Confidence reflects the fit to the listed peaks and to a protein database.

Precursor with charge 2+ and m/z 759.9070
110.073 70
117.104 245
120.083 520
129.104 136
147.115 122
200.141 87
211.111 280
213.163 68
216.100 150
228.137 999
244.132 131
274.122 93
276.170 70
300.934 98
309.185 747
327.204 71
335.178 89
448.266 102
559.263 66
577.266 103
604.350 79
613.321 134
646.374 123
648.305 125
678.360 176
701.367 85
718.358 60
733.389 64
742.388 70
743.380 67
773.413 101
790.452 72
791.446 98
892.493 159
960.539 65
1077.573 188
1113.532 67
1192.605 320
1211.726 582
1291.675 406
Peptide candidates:
1. VQVN[Deamidated]GQTITELGMK, probability 99%
Calculated monoisotopic mass: 1517.7759 Da | Taxon: Leuconostoc gasicomitatum | Precursor neutral mass: 1517.799 Da
Explained peaks: 228.137 b2, 1291.675 y12, 1192.605 y11, 211.111 b2-NH3, 1077.573 y10, 678.360 y6, 892.493 y8, 129.104 y1-H2O, 147.115 y1, 448.266 y4, 791.446 y7, 335.178 y3, 200.141 a2, 701.367 y13-H2O(2+), 327.204 b3

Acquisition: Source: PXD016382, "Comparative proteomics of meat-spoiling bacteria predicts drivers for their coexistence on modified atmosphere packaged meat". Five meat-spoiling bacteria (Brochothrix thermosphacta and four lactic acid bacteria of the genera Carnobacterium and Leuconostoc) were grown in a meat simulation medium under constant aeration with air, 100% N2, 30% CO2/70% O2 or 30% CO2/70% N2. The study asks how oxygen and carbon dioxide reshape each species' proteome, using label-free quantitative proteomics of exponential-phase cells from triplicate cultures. Sample conditions: material: bacterial cells; medium: meat simulation medium; time: exponential growth phase. The proteins had been digested by trypsin. Instrument used: Q Exactive HF-X. Fragmentation used: HCD.